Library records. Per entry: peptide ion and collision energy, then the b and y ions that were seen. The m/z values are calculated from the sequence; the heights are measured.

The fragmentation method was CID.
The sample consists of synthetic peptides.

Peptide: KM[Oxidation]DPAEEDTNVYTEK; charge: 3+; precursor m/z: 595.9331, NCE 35
189.105 2 y3^2
196.086 2 b3^2
270.637 3 y4^2
276.138 73 b2
276.155 73 y2
280.131 40 b5^2
320.171 5 y5^2
344.652 178 b6^2
377.193 422 y6^2
377.203 422 y3
391.165 91 b3
409.173 252 b7^2
427.716 127 y7^2
466.687 290 b8^2
485.230 128 y8^2
488.217 46 b4
517.211 602 b9^2
540.266 999 y4
549.751 114 y9^2
559.254 361 b5
574.232 368 b10^2
623.766 589 b11^2
639.335 260 y5
649.791 7 y11^2
688.297 509 b6
698.317 42 y12^2
705.298 511 b12^2
753.378 341 y6
755.822 192 b13^2
755.831 192 y13^2
817.340 188 b7
820.343 220 b14^2
829.349 11 y14^2
854.425 205 y7
932.367 77 b8
969.452 164 y8
1033.414 24 b9
1098.495 63 y9
1147.457 10 b10
1227.538 4 y10
1246.526 4 b11

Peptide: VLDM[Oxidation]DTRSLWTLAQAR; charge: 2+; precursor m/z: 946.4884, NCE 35
328.187 4 b3
374.215 7 y3
445.252 24 y4
475.222 2 b4
479.777 1 y8^2
523.293 5 y9^2
524.261 4 b9^2
558.336 21 y5
590.249 10 b5
601.344 33 y10^2
617.300 4 b10^2
651.867 999 y11^2
659.383 47 y6
709.381 25 y12^2
724.366 4 b12^2
759.885 6 b13^2
782.899 347 y13^2
823.914 11 b14^2
840.412 43 y14^2
845.463 51 y7
847.398 26 b7
859.433 8 b15^2
934.430 29 b8
958.547 22 y8
1045.579 60 y9
1047.514 18 b9
1201.680 2 y10
1233.593 23 b10
1302.728 9 y11
1334.641 10 b11
1417.755 3 y12
1447.725 22 b12
1518.762 14 b13
1564.790 1 y13
1646.821 7 b14
1717.858 25 b15

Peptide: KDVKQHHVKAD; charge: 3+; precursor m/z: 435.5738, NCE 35
205.082 9 y2
285.156 228 y5^2
333.177 33 y3
353.685 117 y6^2
368.709 102 b6^2
417.714 764 y7^2
471.293 92 b4
481.762 41 y8^2
486.772 94 b8^2
531.296 432 y9^2
550.820 29 b9^2
569.304 97 y5
586.338 103 b10^2
588.810 999 y10^2
706.363 46 y6
736.410 13 b6
834.422 20 y7

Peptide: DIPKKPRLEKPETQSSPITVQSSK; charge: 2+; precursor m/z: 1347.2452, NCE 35
449.235 17 y4
454.266 1 b4
548.304 12 y5
582.361 11 b5
649.352 33 y6
716.420 1 b12^2
762.436 2 y7
766.943 1 b13^2
808.928 2 y15^2
835.515 6 b7
859.488 87 y8
874.489 3 b15^2
918.005 1 b16^2
946.520 35 y9
948.599 8 b8
966.531 1 b17^2
1023.073 15 b18^2
1033.552 33 y10
1056.568 59 y19^2
1077.641 104 b9
1120.616 74 y20^2
1123.131 45 b20^2
1161.611 16 y11
1184.663 28 y21^2
1187.160 99 b21^2
1205.736 156 b10
1230.677 31 b22^2
1233.190 355 y22^2
1262.659 69 y12
1274.193 139 b23^2
1289.732 999 y23^2
1302.789 7 b11

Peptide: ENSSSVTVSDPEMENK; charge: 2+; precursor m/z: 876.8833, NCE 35
244.093 1 b2
261.156 10 y2
331.125 8 b3
390.198 21 y3
418.157 6 b4
475.200 4 y8^2
505.189 10 b5
521.239 40 y4
575.258 2 y10^2
604.257 63 b6
650.281 6 y5
668.308 4 y12^2
705.305 25 b7
711.824 6 y13^2
747.334 398 y6
755.341 25 y14^2
804.373 119 b8
812.362 38 y15^2
862.361 243 y7
891.405 14 b9
949.393 999 y8
1006.432 131 b10
1048.462 244 y9
1103.485 6 b11
1149.509 694 y10
1232.528 20 b12
1248.578 93 y11
1335.610 74 y12
1363.568 28 b13
1422.642 35 y13
1492.611 33 b14
1509.674 25 y14
1606.654 13 b15
1623.717 1 y15

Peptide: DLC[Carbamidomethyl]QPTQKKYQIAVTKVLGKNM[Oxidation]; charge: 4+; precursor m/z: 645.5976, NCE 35
229.118 73 b2
233.110 8 y4^2
269.158 6 y7^3
280.096 73 y2
302.841 6 y8^3
335.864 5 y9^3
339.186 59 y6^2
359.543 17 y10^3
367.190 24 b9^3
389.149 154 b3
397.237 14 y11^3
403.234 49 y7^2
408.191 42 y3
421.545 16 b10^3
439.923 14 y12^3
453.758 28 y8^2
464.231 12 b11^3
465.213 399 y4
486.234 34 b8^2
494.278 61 y13^3
503.292 51 y9^2
517.208 82 b4
525.605 25 b13^3
536.976 75 y14^3
538.810 85 y10^2
550.282 60 b9^2
578.297 480 y5
579.675 289 y15^3
592.310 73 b15^3
595.352 160 y11^2
614.260 224 b5
622.361 63 y16^3
631.814 133 b10^2
635.008 84 b16^3
656.043 77 y17^3
659.382 145 y12^2
668.031 112 b17^3
677.365 304 y6
688.394 744 y18^3
705.726 174 b18^3
715.308 60 b6
724.733 60 b19^3
731.080 108 y19^3
740.913 233 y13^2
752.385 89 b12^2
767.431 108 b20^3
784.424 999 y20^3
787.903 95 b13^2
805.446 204 b21^3
805.460 204 y7
822.119 52 y21^3
837.438 206 b14^2
843.367 51 b7
869.008 46 y15^2
887.961 125 b15^2
906.508 61 y8
952.009 361 b16^2
971.461 19 b8
983.561 14 y17^2
1001.543 21 b17^2
1005.576 40 y9
1032.088 34 y18^2
1076.613 21 y10
1086.596 6 b19^2
1099.556 31 b9
1150.643 1 b20^2
1189.697 9 y11
1207.665 1 b21^2
1232.674 1 y21^2
1262.620 5 b10
1390.678 1 b11
1480.819 1 y13
1503.762 1 b12
1608.914 1 y14

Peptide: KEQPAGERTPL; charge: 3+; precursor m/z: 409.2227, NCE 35
132.102 24 y1
193.605 1 b3^2
229.155 99 y2
242.132 469 b4^2
258.145 23 b2
277.650 869 b5^2
306.161 91 b6^2
308.177 14 y5^2
330.202 119 y3
336.687 239 y6^2
370.682 99 b7^2
372.206 60 y7^2
386.203 317 b3
420.732 120 y8^2
448.733 65 b8^2
483.256 101 b4
484.762 32 y9^2
486.303 84 y4
499.257 292 b9^2
547.783 204 b10^2
549.283 146 y10^2
554.293 85 b5
611.315 13 b6
615.346 82 y5
672.367 999 y6
743.405 15 y7
896.458 2 b8